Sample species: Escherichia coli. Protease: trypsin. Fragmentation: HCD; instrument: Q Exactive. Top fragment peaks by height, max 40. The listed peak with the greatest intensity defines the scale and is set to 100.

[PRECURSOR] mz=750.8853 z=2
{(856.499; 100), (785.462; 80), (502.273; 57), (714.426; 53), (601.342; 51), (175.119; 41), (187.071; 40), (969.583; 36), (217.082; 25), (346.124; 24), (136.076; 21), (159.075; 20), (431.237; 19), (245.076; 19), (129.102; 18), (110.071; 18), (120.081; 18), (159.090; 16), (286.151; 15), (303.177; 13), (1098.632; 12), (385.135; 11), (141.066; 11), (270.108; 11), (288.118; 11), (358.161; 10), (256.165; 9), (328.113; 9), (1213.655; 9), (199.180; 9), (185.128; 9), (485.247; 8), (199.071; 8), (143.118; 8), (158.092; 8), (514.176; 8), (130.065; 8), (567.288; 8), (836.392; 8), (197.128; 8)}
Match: GETDELAALVAQQR, secure, 99%
Modifications: none
Molecular formula: C62H105N19O24
Calculated mass: 1499.7580 Da
Error: -1.3 ppm
Explained intensity: 83%
Bonds covered: 12 of 13
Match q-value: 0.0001
Neutral mass: 1499.756 Da
Residues the ladder does not order: G1-E2
Peak assignments: 158.09 y1-NH3, 159.08 a2, 175.12 y1, 185.13 int LA, 187.07 b2, 199.07 int TD-H2O, 217.08 int TD, 245.08 int DE, 256.17 int LAA, 270.11 b3-H2O, 286.15 y2-NH3, 288.12 b3, 303.18 y2, 328.11 int ETD-H2O, 346.12 int ETD, 358.16 int DEL, 385.14 b4-H2O, 431.24 y3, 485.25 y4-NH3, 502.27 y4, 514.18 b5-H2O, 601.34 y5, 714.43 y6, 785.46 y7, 856.50 y8, 969.58 y9, 1098.63 y10, 1213.66 y11